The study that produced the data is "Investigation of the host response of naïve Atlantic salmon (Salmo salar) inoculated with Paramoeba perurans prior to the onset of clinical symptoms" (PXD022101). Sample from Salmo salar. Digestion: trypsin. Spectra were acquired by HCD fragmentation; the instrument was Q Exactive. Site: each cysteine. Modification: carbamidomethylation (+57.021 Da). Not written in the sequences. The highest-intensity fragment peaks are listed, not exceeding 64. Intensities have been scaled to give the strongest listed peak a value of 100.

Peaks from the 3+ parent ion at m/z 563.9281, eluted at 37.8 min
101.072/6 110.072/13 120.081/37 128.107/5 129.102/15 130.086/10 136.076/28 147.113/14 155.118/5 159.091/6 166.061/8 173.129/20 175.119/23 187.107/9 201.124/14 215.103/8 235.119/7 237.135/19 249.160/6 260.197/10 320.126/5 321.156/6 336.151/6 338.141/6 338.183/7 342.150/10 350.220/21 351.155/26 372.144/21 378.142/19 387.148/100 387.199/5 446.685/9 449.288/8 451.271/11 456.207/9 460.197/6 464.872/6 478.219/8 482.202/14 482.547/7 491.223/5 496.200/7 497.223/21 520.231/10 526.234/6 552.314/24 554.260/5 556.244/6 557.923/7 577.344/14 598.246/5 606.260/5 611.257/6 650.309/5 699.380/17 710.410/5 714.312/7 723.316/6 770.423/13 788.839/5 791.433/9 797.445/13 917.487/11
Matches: {"LSPHNADFAFTLYR with a calcium ion in place of two protons (+37.947 Da); the site is not settled": "high"}
Taxon: Salmo salar
Measured neutral mass: 1688.762 Da
Fragment assignments:
101.072/6[unknown] 110.072/13[immonium H] 120.081/37[immonium F] 128.107/5[unknown] 129.102/15[unknown] 130.086/10[unknown] 136.076/28[immonium Y] 147.113/14[unknown] 155.118/5[unknown] 159.091/6[unknown] 166.061/8[unknown] 173.129/20[a2] 175.119/23[y1] 187.107/9[unknown] 201.124/14[b2] 215.103/8[unknown] 235.119/7[internal PH] 237.135/19[unknown] 249.160/6[unknown] 260.197/10[unknown] 320.126/5[unknown] 321.156/6[y2-NH3] 336.151/6[unknown] 338.141/6[unknown] 338.183/7[y2] 342.150/10[unknown] 350.220/21[unknown] 351.155/26[unknown] 372.144/21[unknown] 378.142/19[b7-H2O²⁺] 387.148/100[b7²⁺] 387.199/5[unknown] 446.685/9[unknown] 449.288/8[unknown] 451.271/11[y3] 456.207/9[unknown] 460.197/6[unknown] 464.872/6[y11³⁺] 478.219/8[unknown] 482.202/14[unknown] 482.547/7[unknown] 491.223/5[unknown] 496.200/7[b9²⁺] 497.223/21[y12³⁺] 520.231/10[unknown] 526.234/6[y13³⁺] 552.314/24[y4] 554.260/5[unknown] 556.244/6[unknown] 557.923/7[prec-H2O³⁺] 577.344/14[unknown] 598.246/5[unknown] 606.260/5[unknown] 611.257/6[b11-H2O²⁺] 650.309/5[unknown] 699.380/17[y5] 710.410/5[unknown] 714.312/7[unknown] 723.316/6[unknown] 770.423/13[y6] 788.839/5[y13²⁺] 791.433/9[unknown] 797.445/13[unknown] 917.487/11[y7]